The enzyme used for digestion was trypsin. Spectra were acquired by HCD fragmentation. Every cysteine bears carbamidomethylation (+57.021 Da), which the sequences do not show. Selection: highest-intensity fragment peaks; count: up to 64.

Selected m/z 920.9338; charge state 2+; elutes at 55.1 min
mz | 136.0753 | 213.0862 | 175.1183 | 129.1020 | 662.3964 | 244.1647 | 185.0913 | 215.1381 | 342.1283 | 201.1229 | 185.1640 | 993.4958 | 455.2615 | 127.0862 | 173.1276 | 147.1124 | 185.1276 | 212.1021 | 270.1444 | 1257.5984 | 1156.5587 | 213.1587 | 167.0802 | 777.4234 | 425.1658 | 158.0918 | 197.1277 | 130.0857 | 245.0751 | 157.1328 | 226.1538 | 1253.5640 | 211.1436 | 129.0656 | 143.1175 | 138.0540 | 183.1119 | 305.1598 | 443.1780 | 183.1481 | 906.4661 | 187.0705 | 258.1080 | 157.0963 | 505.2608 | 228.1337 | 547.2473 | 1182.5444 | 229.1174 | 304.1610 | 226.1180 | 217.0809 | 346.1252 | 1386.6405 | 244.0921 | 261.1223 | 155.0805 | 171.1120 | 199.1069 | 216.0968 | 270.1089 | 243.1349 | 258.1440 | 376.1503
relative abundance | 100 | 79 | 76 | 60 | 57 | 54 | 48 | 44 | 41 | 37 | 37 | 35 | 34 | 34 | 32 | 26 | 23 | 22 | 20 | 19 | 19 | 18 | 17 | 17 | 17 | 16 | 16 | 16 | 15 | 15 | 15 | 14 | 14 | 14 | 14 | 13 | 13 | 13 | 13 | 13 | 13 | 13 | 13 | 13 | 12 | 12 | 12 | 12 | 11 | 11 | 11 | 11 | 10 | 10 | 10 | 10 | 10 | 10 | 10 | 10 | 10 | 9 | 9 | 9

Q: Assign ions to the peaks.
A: 136.0753 (imm(Y)) | 175.1183 (y1) | 662.3964 (y6) | 215.1381 (a2) | 342.1283 (int. PDE) | 993.4958 (y9) | 1257.5984 (y11) | 1156.5587 (y10) | 777.4234 (y7) | 158.0918 (y1-NH3) | 305.1598 (y2-NH3) | 443.1780 (int. PDET) | 906.4661 (y8) | 228.1337 (int. GVA) | 346.1252 (int. DET) | 1386.6405 (y12) | 243.1349 (b2)

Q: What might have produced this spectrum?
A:
#1 EIPDETYSEDGVALFR | high